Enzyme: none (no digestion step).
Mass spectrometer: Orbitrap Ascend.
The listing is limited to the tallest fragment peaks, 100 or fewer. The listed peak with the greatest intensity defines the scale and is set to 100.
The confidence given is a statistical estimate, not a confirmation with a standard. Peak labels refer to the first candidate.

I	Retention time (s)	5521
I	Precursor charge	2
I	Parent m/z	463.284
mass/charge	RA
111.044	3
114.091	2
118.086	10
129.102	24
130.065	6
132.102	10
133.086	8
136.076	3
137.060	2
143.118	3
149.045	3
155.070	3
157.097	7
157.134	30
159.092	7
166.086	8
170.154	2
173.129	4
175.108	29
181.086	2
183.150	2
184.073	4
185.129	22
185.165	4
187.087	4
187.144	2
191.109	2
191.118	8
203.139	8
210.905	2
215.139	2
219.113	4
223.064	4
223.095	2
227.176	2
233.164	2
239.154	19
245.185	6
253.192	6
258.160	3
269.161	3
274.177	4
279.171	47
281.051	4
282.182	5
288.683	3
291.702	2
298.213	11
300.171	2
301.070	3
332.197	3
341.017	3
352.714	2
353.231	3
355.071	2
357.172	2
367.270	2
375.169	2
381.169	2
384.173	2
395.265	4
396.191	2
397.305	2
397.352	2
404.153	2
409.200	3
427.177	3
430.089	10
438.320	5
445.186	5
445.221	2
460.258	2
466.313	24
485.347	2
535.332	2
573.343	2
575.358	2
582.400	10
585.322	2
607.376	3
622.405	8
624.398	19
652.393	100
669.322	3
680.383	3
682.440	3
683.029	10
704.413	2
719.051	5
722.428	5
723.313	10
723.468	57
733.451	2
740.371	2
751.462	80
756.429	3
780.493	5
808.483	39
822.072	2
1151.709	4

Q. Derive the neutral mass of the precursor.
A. (m/z − 1.00728) × 2 = 924.553 Da.

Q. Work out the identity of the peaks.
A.
118.086  y1
175.108  y2
274.177  y3
460.258  y4
573.343  y5
353.231  b3
466.313  b4
652.393  b5
751.462  b6
808.483  b7
157.097  y2-H2O
733.451  b6-H2O
438.320  a4
624.398  a5
723.468  a6
780.493  a7
159.092  imm(W)

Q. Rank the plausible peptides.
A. RPVLWVGV
Confidence: 0.98
Competing matches: -

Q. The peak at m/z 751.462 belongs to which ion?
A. m/z 751.462 corresponds to b6, i.e. the first 6 residues (RPVLWV), charge 1+.

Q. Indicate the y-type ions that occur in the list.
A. y1, y2, y3, y4 and y5.

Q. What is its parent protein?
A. Integrin alpha-X (ITGAX, P20702), residues 616 to 623.